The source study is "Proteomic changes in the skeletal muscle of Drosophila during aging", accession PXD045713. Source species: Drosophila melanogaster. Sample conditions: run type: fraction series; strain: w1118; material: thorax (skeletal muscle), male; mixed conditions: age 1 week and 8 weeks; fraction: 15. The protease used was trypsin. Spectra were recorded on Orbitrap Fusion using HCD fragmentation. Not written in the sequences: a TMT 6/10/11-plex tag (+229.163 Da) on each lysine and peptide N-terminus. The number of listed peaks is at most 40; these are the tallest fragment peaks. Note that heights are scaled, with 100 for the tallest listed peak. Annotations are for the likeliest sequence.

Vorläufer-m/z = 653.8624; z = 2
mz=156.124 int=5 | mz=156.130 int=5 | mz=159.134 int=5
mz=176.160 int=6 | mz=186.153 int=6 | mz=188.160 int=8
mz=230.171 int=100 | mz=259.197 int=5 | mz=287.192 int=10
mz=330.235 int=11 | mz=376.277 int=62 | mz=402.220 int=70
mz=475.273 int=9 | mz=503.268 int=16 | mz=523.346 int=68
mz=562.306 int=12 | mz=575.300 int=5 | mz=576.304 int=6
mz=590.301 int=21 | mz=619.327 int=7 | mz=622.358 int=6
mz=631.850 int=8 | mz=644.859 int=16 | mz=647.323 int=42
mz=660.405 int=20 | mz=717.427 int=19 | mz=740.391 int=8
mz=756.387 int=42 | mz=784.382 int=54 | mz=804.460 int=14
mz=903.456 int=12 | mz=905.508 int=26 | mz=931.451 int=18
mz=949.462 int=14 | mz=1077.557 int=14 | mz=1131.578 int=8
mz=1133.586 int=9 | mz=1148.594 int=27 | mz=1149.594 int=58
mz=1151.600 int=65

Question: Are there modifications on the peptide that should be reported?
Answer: Negative.

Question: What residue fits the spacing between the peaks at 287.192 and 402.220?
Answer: Delta = 115.028; match: aspartate (D) (residue mass 115.027).

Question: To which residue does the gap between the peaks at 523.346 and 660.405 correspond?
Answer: Difference 137.059, in line with histidine (H) (residue mass 137.059).

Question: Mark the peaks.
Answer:
* 376.28 = y1
* 523.35 = y2
* 660.41 = y3
* 717.43 = y4
* 804.46 = y5
* 905.51 = y6
* 287.19 = b1
* 402.22 = b2
* 503.27 = b3
* 590.30 = b4
* 647.32 = b5
* 784.38 = b6
* 931.45 = b7
* 259.20 = a1
* 475.27 = a3
* 562.31 = a4
* 619.33 = a5
* 756.39 = a6
* 903.46 = a7
* 644.86 = precursor-H2O++
* 230.17 = whole tag

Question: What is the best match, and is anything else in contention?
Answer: GDTSGHFK (prob. 99%)

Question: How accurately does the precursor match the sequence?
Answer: The theoretical value, m/z 653.8614, yields a relative error of +1.5 ppm.

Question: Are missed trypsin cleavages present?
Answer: There are none.